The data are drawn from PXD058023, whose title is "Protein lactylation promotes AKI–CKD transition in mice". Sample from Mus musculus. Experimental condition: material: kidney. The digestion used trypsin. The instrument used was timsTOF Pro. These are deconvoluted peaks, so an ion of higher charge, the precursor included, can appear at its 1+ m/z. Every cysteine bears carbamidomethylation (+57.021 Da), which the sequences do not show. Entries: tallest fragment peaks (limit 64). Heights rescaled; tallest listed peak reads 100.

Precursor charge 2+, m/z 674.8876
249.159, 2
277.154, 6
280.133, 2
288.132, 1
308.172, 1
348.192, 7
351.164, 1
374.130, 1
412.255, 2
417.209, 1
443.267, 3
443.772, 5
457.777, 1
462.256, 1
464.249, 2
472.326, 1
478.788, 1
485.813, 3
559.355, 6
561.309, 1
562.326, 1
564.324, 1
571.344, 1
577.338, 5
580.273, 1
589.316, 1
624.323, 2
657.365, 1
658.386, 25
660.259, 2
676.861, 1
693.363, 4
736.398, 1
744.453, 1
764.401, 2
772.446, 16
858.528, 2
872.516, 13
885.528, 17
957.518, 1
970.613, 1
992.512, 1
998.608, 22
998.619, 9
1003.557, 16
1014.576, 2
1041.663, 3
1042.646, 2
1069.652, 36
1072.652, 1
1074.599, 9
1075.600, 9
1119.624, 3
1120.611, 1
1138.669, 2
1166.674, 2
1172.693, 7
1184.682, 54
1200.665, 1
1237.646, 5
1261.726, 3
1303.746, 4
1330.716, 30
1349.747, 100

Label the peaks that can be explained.
y2 +NF (280.133), y3 +A (351.164), y4 +L (464.249), y5 +L (577.338), b3 +GLH (308.172), b6 +HK[+86.0368]I (772.446), b7 +L (885.528), b7++ (443.267), b8 +L (998.619), b9 +A (1069.652), b10-NH3 (1166.674), a6 (744.453), a8 (970.613), a9 (1041.663)

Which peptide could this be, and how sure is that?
{"GLHHK[+86.0368]ILLANF": 0.90}

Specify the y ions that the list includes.
y2, y3, y4 and y5.